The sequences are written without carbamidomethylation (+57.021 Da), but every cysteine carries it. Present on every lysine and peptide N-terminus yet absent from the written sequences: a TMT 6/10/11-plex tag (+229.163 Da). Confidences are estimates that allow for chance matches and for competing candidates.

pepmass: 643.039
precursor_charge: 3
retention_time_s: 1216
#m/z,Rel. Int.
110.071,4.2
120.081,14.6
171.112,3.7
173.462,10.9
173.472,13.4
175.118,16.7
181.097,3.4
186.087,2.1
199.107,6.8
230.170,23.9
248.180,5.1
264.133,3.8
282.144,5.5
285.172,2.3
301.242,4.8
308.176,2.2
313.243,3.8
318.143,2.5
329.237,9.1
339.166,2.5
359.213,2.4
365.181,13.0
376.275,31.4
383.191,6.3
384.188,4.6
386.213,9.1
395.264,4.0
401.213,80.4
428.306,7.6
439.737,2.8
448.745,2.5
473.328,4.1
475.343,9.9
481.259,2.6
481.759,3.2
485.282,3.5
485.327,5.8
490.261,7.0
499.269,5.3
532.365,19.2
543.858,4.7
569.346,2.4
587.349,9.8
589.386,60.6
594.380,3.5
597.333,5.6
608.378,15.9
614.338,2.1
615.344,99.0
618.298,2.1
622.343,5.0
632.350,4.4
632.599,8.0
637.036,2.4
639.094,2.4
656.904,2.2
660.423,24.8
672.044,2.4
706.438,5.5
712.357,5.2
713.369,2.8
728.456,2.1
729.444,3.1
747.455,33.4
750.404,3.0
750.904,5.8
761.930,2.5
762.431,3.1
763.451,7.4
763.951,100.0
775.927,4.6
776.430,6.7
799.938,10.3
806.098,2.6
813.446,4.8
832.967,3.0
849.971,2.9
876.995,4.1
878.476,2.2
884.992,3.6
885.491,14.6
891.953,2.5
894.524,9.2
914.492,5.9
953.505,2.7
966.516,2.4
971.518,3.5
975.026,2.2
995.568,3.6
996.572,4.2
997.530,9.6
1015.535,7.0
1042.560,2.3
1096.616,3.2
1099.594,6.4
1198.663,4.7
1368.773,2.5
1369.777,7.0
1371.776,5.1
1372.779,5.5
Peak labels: 120.081 imm. F, 175.118 y1, 230.170 tag ion, 301.242 a1, 329.237 b1, 384.188 y3-NH3, 401.213 y3, 428.306 b2, 485.327 b3, 543.858 b6^2, 608.378 b7^2, 637.036 p-H2O^3, 656.904 b8^2, 706.438 b9^2, 712.357 y6, 729.444 b5, 750.404 y11^2, 763.951 b10^2, 799.938 y12^2, 876.995 b12^2, 1198.663 y8
Proposed peptides:
1) VVGPFKEPVDPER | very high, 99%
Molecular formula: C83[13C]8H145N19[15N]2O24
Intensity explained: 35%
Cleavages seen: 10 of 12
Protein: Bromo domain-containing protein (CTHT_0038800, G0S8N9)
Species: Chaetomium thermophilum
Order not shown by the fragments: P4-F5, P11-E12

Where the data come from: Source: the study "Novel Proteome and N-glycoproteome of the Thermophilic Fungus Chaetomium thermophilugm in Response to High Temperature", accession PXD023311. Taxon: Thermochaetoides thermophila. Sample details: strain: CGMCC 3.17990; material: mycelium; medium: CCM medium; time: 3 days growth; temperature: 30, 50 and 55 °C mixed in one TMT set; fraction: 2. Enzyme used for proteolysis: trypsin. Mass spectrometer: Q Exactive Plus. Fragmentation method: HCD.